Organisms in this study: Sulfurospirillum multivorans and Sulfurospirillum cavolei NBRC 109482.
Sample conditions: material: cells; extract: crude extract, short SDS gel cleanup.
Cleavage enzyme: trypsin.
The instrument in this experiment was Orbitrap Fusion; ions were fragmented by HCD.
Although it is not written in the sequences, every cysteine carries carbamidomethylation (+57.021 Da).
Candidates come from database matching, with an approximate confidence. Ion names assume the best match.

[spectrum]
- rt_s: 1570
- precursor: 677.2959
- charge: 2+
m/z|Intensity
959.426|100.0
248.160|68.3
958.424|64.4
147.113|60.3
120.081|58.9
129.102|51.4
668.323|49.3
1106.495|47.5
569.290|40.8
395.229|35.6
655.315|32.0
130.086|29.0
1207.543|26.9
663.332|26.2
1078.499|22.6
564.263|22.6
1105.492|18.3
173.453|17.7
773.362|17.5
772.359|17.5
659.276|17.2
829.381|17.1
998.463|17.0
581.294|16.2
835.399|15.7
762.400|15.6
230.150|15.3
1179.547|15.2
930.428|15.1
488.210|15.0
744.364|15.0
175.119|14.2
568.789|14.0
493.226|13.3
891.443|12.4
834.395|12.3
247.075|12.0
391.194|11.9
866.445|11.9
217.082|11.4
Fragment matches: 147.113: y1, 493.226: y5, 564.263: y6, 663.332: y7, 762.400: y8, 891.443: y9, 247.075: b2, 129.102: y1-H2O, 130.086: y1-NH3
Possible identities:
* MDSEEVVASSDGK, probability 99%
PTMs: none | Chemical formula: C53H88N14O25S | Mass error: +0.5 ppm | Intensity explained: 22% | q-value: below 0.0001 | Source protein: Periplasmic serine endoprotease (SMUL_1965, A0AA86ALV4) | Observed mass: 1352.577 Da | Residues the ladder does not order: M1-D2, S3-E4, S9-G12
Another precursor seems to contribute: TDRDGNIGEFTK (2+), giving 217.082: b2, 248.160: y2, 395.229: y3, 488.210: b4, 581.294: y5, 659.276: b6, 772.359: b7, 829.381: b8, 958.424: b9, 1105.492: b10